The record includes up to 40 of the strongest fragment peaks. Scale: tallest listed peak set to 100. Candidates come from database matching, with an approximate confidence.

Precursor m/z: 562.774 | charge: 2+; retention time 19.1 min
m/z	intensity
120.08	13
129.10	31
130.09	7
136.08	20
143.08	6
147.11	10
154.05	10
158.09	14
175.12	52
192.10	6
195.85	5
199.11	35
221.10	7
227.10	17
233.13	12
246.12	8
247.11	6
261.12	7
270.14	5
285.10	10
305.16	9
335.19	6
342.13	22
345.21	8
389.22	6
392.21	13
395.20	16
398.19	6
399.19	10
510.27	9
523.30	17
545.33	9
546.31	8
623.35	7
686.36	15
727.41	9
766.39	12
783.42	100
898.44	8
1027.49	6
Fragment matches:
mz,ion
175.12,y1
395.20,y3
523.30,y4
686.36,y5
783.42,y6
392.21,y6^2+
898.44,y7
1027.49,y8
227.10,b2
342.13,b3
158.09,y1-17
766.39,y6-17
199.11,a2
233.13,int. PY-28
261.12,int. PY
389.22,int. PYK
136.08,immonium Y
Top hit: PEDPYKGYR
How sure: 0.99
Modifications: none
Chemical formula: C51H73N13O16
Intensity explained: 64%
Protein: Acetyl-CoA carboxylase 1 (ACACA, Q13085)
Protein positions: 1741-1749
Taxon: Homo sapiens
Neutral mass: 1123.533 Da
Termini: one end was not made by the enzyme

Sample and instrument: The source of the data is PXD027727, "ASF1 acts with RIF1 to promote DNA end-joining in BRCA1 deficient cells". Organism of origin: Homo sapiens. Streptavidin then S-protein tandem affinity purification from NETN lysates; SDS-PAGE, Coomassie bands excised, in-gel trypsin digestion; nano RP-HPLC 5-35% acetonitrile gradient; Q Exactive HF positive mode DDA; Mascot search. Cleaved with trypsin. Instrument: Q Exactive HF (fragmentation by HCD).